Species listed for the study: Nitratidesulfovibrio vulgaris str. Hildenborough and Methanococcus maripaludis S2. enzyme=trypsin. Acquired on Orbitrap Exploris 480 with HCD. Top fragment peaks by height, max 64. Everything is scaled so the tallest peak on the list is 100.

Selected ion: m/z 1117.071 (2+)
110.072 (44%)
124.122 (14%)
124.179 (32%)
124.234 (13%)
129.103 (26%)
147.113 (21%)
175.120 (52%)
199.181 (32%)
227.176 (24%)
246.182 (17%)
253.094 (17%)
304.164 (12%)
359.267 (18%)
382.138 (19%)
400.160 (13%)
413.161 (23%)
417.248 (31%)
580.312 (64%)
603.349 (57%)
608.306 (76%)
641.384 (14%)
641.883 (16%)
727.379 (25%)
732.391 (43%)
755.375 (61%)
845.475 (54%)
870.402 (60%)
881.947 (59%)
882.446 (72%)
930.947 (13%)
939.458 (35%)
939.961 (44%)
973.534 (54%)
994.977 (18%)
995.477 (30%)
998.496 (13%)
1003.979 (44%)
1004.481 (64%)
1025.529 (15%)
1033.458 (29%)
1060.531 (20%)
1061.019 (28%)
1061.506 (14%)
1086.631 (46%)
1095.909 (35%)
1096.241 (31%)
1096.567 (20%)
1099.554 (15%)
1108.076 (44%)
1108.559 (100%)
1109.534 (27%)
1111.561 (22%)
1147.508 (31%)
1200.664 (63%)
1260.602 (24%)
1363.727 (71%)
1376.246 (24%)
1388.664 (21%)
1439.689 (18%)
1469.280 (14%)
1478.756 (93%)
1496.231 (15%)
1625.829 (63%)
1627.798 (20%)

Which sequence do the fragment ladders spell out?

The precursor ion (m/z 1117.071, charge 2+) has a neutral mass of 2232.127 Da.

y fragments, read from the C-terminus, starting with one water and one proton (19.018):
y1 175.120: +156.102 = R
y2 304.164: +129.044 = E
y3 417.248: +113.084 = L/I
y5 603.349: +186.101 = a gap (could be S + V, in either order)
y6 732.391: +129.042 = E
y7 845.475: +113.084 = L/I
y8 973.534: +128.059 = Q
y10 1200.664: +227.130 = a gap (could be A + R, or L/I + N, or Q + V, in either order)
y11 1363.727: +163.063 = Y
y12 1478.756: +115.029 = D
y13 1625.829: +147.073 = F
MH+ minus the last y ion: 607.31 = a gap, left open

From a start of one proton (1.007), the b ions read from the N-terminal end:
b2 227.176: +226.169 = tentatively L/I + L/I
b? 608.306: +381.130 = a gap, left open
b? 755.375: +147.069 = F
b? 870.402: +115.027 = D
b? 1033.458: +163.056 = Y
b? 1147.508: +114.050 = N
b? 1260.602: +113.094 = L/I
b? 1388.664: +128.062 = Q

Result: [226.169 Da][381.130 Da]FDYNLQLE[186.101 Da]LER, incomplete where a mass is shown. L is written for L/I.

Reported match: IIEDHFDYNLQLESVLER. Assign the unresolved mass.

226.169: II, 226.168 by calculation
381.130: EDH, 381.128 by calculation
186.101: SV, 186.100 by calculation
Whole peptide: calculated 2232.106 Da, measured 2232.127.

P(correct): 0.99
Peak annotations: parent-NH3²⁺ at 1108.559; y12 at 1478.756; b5 at 608.306; y14²⁺ isotope at 882.446; y11 at 1363.727; a5 at 580.312; y16²⁺ isotope at 1004.481; y13 at 1625.829; y10 at 1200.664; b6 at 755.375; b7 at 870.402; y14²⁺ at 881.947; y5 at 603.349; y7 at 845.475; y8 at 973.534; y1 at 175.120; y15²⁺ isotope at 939.961; y16²⁺ at 1003.979; H immonium at 110.072; y6 at 732.391; y15²⁺ at 939.458; a2 at 199.181; y3 at 417.248; b9 at 1147.508; y16-NH3²⁺ at 995.477; b8 at 1033.458; a6 at 727.379; b10 at 1260.602; b2 at 227.176; b11 at 1388.664; y17²⁺ at 1060.531; EDH internal at 382.138; y16-H2O²⁺ at 994.977; DH internal at 253.094; y15-NH3²⁺ at 930.947; y2 at 304.164